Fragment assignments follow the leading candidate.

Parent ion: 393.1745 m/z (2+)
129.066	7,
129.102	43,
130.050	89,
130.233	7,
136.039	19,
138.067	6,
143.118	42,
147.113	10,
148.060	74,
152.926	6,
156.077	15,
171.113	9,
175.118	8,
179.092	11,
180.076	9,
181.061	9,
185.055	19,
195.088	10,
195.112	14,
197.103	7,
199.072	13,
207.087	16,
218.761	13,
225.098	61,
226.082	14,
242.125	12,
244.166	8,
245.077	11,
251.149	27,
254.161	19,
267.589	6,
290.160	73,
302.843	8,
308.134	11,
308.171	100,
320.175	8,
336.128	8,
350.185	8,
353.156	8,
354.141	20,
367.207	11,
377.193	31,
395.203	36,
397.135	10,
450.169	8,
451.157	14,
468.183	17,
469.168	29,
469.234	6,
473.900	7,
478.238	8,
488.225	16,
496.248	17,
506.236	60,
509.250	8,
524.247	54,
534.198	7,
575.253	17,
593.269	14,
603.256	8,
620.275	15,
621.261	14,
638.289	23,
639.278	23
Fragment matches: 130.05 is y1-H2O | 143.12 is a2 | 148.06 is y1 | 171.11 is b2 | 197.10 is int(HS-CO) | 207.09 is int(HS-H2O) | 225.10 is int(HS) | 245.08 is y2-NH3 | 251.15 is int(LH) | 290.16 is b3-H2O | 308.17 is b3 | 336.13 is int(HSE-H2O) | 354.14 is int(HSE) | 367.21 is a4 | 377.19 is b4-H2O | 395.20 is b4 | 468.18 is int(HSEN) | 496.25 is a5 | 506.24 is b5-H2O | 524.25 is b5 | 620.28 is b6-H2O | 621.26 is b6-NH3 | 638.29 is b6
Match: GLHSENE
Est. probability: 0.95
Lower-ranked matches: none found
Modifications: none
Calculated mass: 784.3351 Da
Precursor error: -0.9 ppm
Measured neutral mass: 784.334 Da
Residues whose order the peaks leave open: G1-L2

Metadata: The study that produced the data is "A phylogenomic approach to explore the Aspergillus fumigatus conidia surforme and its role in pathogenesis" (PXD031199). The sample: material: conidial surface peptides (trypsin shaving); medium: potato dextrose agar. Enzyme used for proteolysis: trypsin. Instrument of acquisition: Q Exactive HF.